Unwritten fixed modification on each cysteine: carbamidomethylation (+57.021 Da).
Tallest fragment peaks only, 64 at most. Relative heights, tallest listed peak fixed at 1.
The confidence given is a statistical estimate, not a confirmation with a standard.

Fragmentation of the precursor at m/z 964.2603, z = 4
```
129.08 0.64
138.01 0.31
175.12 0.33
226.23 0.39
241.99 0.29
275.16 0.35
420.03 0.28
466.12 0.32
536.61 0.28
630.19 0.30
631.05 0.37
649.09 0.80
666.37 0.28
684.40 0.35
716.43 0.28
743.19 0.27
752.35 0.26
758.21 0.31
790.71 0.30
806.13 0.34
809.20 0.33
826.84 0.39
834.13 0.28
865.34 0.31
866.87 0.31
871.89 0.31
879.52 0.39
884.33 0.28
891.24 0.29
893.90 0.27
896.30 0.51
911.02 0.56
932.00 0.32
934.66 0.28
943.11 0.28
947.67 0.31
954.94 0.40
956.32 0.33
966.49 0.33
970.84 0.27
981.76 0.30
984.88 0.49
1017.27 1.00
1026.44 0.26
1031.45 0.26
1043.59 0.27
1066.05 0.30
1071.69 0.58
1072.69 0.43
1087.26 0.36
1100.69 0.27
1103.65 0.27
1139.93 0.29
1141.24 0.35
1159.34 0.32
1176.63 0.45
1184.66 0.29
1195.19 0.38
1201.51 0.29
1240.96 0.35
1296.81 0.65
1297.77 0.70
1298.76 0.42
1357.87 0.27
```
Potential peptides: no confident match

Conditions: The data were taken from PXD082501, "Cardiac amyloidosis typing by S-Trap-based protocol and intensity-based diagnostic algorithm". Source organism: Homo sapiens. Experimental condition: material: endomyocardial biopsy, amyloid-rich microdissected area; clinical group: cardiac amyloidosis; extract: S-Trap tryptic digest. Proteolysis was carried out with trypsin. Run on Orbitrap Fusion, fragmented with HCD. Fragment tolerance: 0.5 m/z.